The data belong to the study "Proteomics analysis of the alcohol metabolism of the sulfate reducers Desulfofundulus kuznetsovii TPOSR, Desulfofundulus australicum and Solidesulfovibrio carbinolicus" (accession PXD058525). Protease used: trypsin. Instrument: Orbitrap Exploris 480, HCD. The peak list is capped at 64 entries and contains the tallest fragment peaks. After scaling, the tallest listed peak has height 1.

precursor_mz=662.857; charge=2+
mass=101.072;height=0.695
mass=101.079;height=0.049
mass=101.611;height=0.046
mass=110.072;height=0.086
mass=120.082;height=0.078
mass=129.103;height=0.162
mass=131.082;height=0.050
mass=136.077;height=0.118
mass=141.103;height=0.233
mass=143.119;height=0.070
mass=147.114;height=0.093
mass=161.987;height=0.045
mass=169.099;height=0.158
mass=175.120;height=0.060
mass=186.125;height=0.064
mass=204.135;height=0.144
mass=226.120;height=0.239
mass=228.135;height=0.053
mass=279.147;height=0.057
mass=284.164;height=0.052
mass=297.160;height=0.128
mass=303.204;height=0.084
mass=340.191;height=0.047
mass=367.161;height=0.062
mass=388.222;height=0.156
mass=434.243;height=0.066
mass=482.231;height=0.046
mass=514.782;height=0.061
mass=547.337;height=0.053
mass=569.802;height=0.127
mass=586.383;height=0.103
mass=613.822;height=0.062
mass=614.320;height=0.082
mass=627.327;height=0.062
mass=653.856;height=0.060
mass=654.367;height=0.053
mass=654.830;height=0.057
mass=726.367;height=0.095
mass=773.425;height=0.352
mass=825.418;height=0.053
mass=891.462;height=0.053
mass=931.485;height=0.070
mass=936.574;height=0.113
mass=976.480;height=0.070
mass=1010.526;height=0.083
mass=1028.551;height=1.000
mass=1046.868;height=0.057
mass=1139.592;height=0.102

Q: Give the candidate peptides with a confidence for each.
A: APQPGTPEIMVGK [99%]

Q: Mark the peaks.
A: 147.114 is y(1) | 204.135 is y(2) | 303.204 is y(3) | 434.243 is y(4) | 547.337 is y(5) | 773.425 is y(7) | 931.485 is y(9) | 1028.551 is y(10) | 514.782 is y(10)²⁺ | 627.327 is y(12)²⁺ | 169.099 is b(2) | 297.160 is b(3) | 891.462 is b(9) | 129.103 is y(1)-H2O | 186.125 is y(2)-H2O | 1010.526 is y(10)-H2O | 1139.592 is y(11)-NH3 | 569.802 is y(11)-H2O²⁺ | 279.147 is b(3)-H2O | 141.103 is a(2) | 653.856 is prec-H2O²⁺ | 226.120 is int PQ | 340.191 is int PEI | 482.231 is int PGTPE | 101.072 is immonium Q

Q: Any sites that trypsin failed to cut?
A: Count: 0.

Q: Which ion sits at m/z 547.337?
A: You are looking at y(5) at m/z 547.337, which corresponds to the last 5 residues (IMVGK), charge 1+.

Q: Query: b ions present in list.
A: b2, b3 and b9.

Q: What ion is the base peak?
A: m/z: 1028.551 | Ion: y(10) | Description: the last 10 residues (PGTPEIMVGK), charge 1+